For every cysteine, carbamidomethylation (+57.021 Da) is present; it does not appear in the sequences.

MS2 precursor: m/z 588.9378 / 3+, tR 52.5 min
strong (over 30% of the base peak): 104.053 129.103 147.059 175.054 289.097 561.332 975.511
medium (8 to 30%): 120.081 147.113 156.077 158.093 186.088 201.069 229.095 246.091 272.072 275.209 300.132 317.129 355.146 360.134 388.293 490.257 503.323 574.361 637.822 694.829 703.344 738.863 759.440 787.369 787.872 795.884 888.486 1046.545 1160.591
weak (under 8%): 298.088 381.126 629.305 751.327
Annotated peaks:
m/z 104.05: imm(M)
m/z 129.10: y1-18
m/z 147.06: a1
m/z 147.11: y1
m/z 158.09: internal NA-28
m/z 175.05: b1
m/z 186.09: internal NA
m/z 229.10: internal NN
m/z 246.09: internal MN
m/z 272.07: b2-17
m/z 275.21: y2
m/z 289.10: b2
m/z 300.13: internal NNA
m/z 317.13: internal NAM
m/z 360.13: b3
m/z 388.29: y3
m/z 503.32: y4
m/z 574.36: y5
m/z 629.31: y12-17^2
m/z 637.82: y12^2
m/z 694.83: y13-17^2
m/z 703.34: y13^2
m/z 738.86: y14^2
m/z 759.44: y7
m/z 787.37: y15-17^2
m/z 787.87: y15-17^2 isotope
m/z 795.88: y15^2
m/z 888.49: y8
m/z 975.51: y9
m/z 1046.55: y10
m/z 1160.59: y11
Peptide candidates: {"[Carbamyl]-MNAMNNASENAADLKK": "85%"}
Modifications: carbamylation on the N-terminus | Chemical formula: C69H117N23O27S2 | Precursor mass error: -0.8 ppm | Intensity explained: 80% | Order not shown by the fragments: N10-A11

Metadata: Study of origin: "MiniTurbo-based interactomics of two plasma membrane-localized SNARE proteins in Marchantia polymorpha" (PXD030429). The specimen is from Marchantia polymorpha. Digested with trypsin. The spectra come from Q Exactive, and fragmentation was by HCD.